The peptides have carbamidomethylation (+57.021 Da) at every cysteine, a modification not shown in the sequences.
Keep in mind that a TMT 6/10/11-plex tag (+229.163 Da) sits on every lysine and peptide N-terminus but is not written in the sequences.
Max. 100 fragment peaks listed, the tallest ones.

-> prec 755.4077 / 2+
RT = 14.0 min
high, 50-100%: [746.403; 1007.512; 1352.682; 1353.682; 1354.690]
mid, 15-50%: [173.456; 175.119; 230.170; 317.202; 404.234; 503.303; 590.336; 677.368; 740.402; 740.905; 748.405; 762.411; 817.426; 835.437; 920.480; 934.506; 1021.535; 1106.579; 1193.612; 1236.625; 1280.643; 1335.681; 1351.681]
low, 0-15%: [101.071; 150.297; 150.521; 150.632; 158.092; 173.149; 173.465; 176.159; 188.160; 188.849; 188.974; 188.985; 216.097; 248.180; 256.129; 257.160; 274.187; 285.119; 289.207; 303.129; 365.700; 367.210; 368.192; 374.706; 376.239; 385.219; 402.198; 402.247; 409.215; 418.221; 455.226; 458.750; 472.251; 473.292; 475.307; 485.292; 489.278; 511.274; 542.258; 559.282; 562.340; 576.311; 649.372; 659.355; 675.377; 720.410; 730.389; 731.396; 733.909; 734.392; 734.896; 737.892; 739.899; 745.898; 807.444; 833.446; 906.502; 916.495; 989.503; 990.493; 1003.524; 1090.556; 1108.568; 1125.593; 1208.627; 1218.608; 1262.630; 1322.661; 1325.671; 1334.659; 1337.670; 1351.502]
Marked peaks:
175.119  y1 +R
274.187  y2 +V
402.247  y3 +Q
489.278  y4 +S
576.311  y5 +S
675.377  y6 +V
762.411  y7 +S
833.446  y8 +A
920.480  y9 +S
1007.512  y10 +S
1106.579  y11 +V
1193.612  y12 +S
317.202  b1 +S
404.234  b2 +S
503.303  b3 +V
590.336  b4 +S
677.368  b5 +S
748.405  b6 +A
835.437  b7 +S
934.506  b8 +V
1021.535  b9 +S
1108.568  b10 +S
1236.625  b11 +Q
158.092  y1-NH3
257.160  y2-NH3
385.219  y3-NH3
472.251  y4-NH3
559.282  y5-NH3
989.503  y10-H2O
990.493  y10-NH3
485.292  b3-H2O
659.355  b5-H2O
730.389  b6-H2O
817.426  b7-H2O
916.495  b8-H2O
1003.524  b9-H2O
1090.556  b10-H2O
1218.608  b11-H2O
289.207  a1
376.239  a2
475.307  a3
562.340  a4
649.372  a5
720.410  a6
807.444  a7
1208.627  a11
746.403  parent-H2O^2+
216.097  int(SQ)
285.119  int(SSQ-H2O)
303.129  int(SSQ)
402.198  int(VSSQ)
101.071  immonium Q
230.170  tag ion
Call: SSVSSASVSSQVR, probability 0.99
Theoretical neutral mass: 1508.7997 Da | Error: +0.7 ppm | Matched intensity: 56% | Bonds covered: 12 of 12 | Organism: Homo sapiens | Stretches of unproven order: none

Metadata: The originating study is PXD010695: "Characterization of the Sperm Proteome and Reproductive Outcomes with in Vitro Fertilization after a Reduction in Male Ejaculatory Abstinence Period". The sample originates from Homo sapiens. Sample conditions: material: sperm from semen; clinical group: normal. Enzymatic digestion was performed using trypsin. The instrument was Orbitrap Fusion, and the fragmentation method was HCD.